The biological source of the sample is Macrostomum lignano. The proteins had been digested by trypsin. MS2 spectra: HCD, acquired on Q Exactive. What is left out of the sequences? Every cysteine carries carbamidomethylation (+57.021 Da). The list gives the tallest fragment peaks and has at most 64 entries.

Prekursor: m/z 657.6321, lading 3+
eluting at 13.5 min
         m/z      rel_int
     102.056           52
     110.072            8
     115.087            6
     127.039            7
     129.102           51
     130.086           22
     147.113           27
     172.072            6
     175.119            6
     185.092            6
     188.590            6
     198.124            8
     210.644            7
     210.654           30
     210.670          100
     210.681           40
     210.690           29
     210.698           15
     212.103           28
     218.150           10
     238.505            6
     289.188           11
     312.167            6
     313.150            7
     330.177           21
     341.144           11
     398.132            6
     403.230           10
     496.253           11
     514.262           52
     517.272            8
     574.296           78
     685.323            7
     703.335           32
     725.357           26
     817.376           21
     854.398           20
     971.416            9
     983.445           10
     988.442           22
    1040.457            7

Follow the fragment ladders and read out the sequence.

The precursor, m/z 657.6321 with charge state 3+, has neutral mass 1969.874 Da.

Reading the y ions from the C-terminus, with water plus a proton (19.018) as the start:
y1 147.113: +128.095 = K
y2 218.150: +71.037 = A
y3 289.188: +71.038 = A
y4 403.230: +114.042 = N
y5 517.272: +114.042 = N
y6 574.296: +57.024 = G
y7 703.335: +129.039 = E
y8 817.376: +114.041 = N
y10 988.442: +171.066 = maybe G + N; order not shown
Delta (MH+ - last y): 982.44 = unidentified residues

b-ion series, N-terminus onward, starting at 1.007 (a proton):
b 330.177: +329.170 = unidentified residues
b 514.262: +184.085 = maybe P + S; order not shown
b 725.357: +211.095 = maybe N + P; order not shown
b 854.398: +129.041 = E
b 983.445: +129.047 = E
b 1040.457: +57.012 = G

The complement of y 817.376 lies 114.06 from b 1040.457: N

Reading, N- to C-terminus: <329.170><184.085><211.095>EEGNNEGNNAAK (unresolved stretches are given as masses).

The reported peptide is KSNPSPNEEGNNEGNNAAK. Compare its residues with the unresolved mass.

329.170 Da is KSN, whose residues add up to 329.170.
184.085 Da is PS, whose residues add up to 184.085.
211.095 Da is PN, whose residues add up to 211.096.
The peptide's calculated mass is 1969.873 Da.

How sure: 99%
Fragment matches: y1 147.113, y2 218.150, y3 289.188, y4 403.230, y5 517.272, y6 574.296, y7 703.335, y8 817.376, y10 988.442, b3 330.177, b5 514.262, b7 725.357, b8 854.398, b9 983.445, b10 1040.457, y1-18 129.102, y1-17 130.086, y7-18 685.323, y10-17 971.416, b2-18 198.124, b3-18 312.167, b3-17 313.150, b5-18 496.253, GN internal 172.072, PS internal 185.092, NP internal 212.103, PNE internal 341.144, Imm-E 102.056